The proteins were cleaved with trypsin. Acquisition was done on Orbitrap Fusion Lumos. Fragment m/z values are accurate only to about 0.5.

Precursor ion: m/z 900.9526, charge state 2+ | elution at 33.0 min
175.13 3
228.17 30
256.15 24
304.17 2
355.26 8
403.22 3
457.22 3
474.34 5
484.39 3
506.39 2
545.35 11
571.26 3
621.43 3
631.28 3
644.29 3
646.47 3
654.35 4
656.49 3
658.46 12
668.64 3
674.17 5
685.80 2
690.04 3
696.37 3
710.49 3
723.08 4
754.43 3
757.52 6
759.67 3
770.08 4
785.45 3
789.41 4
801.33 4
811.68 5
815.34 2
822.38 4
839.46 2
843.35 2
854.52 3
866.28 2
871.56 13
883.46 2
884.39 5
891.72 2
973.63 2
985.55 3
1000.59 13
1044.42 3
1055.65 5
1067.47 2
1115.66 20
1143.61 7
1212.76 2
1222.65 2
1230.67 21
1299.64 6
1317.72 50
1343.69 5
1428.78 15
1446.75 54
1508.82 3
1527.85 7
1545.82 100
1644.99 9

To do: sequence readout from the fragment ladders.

Precursor m/z = 900.9526, charge = 2+, neutral mass = 1799.891 Da.

The y series goes from the C-terminus, and its starting value is water plus a proton (19.018):
y1 175.13: +156.11 = R
y2 304.17: +129.04 = E
y3 403.22: +99.05 = V
y4 474.34: +71.12 = A
y5 545.35: +71.01 = A
y6 658.46: +113.11 = L/I
y7 757.52: +99.06 = V
y8 871.56: +114.04 = N
y9 1000.59: +129.03 = E
y10 1115.66: +115.07 = D
y11 1230.67: +115.01 = D
y12 1317.72: +87.05 = S
y13 1446.75: +129.03 = E
y14 1545.82: +99.07 = V
y15 1644.99: +99.17 = V
Final y -> MH+: 155.91 = V with the terminal +57.02

The b ladder begins at 1.007 (a proton) and is read from the N-terminus:
b2 256.15: +255.14 = a gap that could be R + V
b3 355.26: +99.11 = V
b4 484.39: +129.13 = E
b5 571.26: +86.87 = S
b7 801.33: +230.07 = a gap that could be D + D, or E + T, or M + V
b9 1044.42: +243.09 = a gap that could be D + K/Q, or E + N, or G + W, or R + S
b10 1143.61: +99.19 = V

Result: (cam)-VVVESDDENVIAAVER, 1799.890 Da (calculated). Caveat: nothing in these steps tells L from I.

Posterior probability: 85%
Fragment annotation: 175.13 = y(1), 228.17 = a(2), 256.15 = b(2), 304.17 = y(2), 355.26 = b(3), 403.22 = y(3), 457.22 = y(4)-NH3, 474.34 = y(4), 484.39 = b(4), 545.35 = y(5), 571.26 = b(5), 658.46 = y(6), 757.52 = y(7), 801.33 = b(7), 854.52 = y(8)-NH3, 871.56 = y(8), 1000.59 = y(9), 1044.42 = b(9), 1115.66 = y(10), 1143.61 = b(10), 1212.76 = y(11)-H2O, 1230.67 = y(11), 1299.64 = y(12)-H2O, 1317.72 = y(12), 1428.78 = y(13)-H2O, 1446.75 = y(13), 1527.85 = y(14)-H2O, 1545.82 = y(14), 1644.99 = y(15)